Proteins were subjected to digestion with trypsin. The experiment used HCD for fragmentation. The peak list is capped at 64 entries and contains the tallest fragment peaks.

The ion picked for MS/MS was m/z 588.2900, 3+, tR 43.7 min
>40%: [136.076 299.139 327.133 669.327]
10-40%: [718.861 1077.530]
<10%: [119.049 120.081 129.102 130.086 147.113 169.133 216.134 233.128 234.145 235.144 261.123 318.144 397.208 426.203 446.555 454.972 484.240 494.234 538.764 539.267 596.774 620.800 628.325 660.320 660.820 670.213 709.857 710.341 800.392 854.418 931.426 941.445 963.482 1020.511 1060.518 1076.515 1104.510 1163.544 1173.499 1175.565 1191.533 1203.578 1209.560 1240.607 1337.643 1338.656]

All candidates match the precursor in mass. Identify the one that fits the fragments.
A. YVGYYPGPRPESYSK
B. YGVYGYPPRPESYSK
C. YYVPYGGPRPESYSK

Answer: C

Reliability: 90%
Peak assignments:
- 669.327: y(12)++
- 299.139: a(2)
- 136.076: imm. Y
- 327.133: b(2)
- 718.861: y(13)++
- 1077.530: y(10)
- 233.128: int PY-CO
- 234.145: y(2)
- 620.800: y(11)++
- 129.102: y(1)-H2O
- 539.267: y(10)++
- 147.113: y(1)
- 660.820: y(12)-NH3++
- 660.320: y(12)-H2O++
- 446.555: y(12)+++
- 484.240: y(4)
- 130.086: y(1)-NH3
- 800.392: y(14)++
- 261.123: int PY
- 710.341: y(6)
- 709.857: y(13)-H2O++
- 216.134: y(2)-H2O
- 1338.656: y(12) 13C
- 1337.643: y(12)
- 426.203: b(3)
- 963.482: y(8)
- 1020.511: y(9)
- 318.144: int PYG
- 397.208: y(3)